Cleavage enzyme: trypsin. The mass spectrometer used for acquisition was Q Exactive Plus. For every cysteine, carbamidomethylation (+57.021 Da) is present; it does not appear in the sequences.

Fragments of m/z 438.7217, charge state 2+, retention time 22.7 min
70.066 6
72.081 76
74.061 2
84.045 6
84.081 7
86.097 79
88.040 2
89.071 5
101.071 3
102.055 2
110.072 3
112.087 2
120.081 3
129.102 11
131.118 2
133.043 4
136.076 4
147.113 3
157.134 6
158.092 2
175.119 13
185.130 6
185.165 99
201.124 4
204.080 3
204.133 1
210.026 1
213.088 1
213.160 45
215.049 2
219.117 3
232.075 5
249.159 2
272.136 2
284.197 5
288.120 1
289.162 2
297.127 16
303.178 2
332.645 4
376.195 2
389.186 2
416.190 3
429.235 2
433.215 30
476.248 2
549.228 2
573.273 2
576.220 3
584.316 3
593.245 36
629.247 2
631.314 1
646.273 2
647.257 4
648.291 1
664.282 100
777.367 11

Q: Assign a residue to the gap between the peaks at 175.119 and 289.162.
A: Gap 114.043: asparagine (N), residue mass 114.043.

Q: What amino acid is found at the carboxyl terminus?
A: Arginine (R)

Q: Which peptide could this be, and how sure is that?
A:
1. VLACGSNR - 0.99

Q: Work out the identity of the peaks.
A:
72.081 → V immonium
86.097 → L/I immonium
112.087 → R-17 immonium
133.043 → C(cam) immonium
157.134 → internal-LA-28
158.092 → y1-17
175.119 → y1
185.130 → internal-LA
185.165 → a2
204.080 → internal-AC-28
213.160 → b2
232.075 → internal-AC
272.136 → y2-17
284.197 → b3
288.120 → y5-18^2+
289.162 → y2
297.127 → y5^2+
332.645 → y6^2+
376.195 → y3
389.186 → y7^2+
416.190 → y4-17
433.215 → y4
576.220 → y5-17
593.245 → y5
646.273 → y6-18
647.257 → y6-17
664.282 → y6
777.367 → y7